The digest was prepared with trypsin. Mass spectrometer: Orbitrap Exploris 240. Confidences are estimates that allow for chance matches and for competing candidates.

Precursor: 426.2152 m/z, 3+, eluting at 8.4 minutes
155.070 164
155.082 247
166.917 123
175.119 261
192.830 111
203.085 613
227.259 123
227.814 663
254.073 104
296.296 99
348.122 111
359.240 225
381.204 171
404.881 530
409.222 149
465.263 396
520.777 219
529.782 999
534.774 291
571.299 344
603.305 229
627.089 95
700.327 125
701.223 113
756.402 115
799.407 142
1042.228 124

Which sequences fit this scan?
AM[+15.9949]EIGREDLAR
How sure: 99%

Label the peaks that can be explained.
155.08 [b2-CH4SO], 175.12 [y1], 348.12 [b3], 359.24 [y3], 404.88 [p-CH4SO³⁺], 465.26 [y8²⁺], 520.78 [y9-H2O²⁺], 529.78 [y9²⁺], 603.31 [y5], 799.41 [y7-NH3]

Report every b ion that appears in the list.
b3.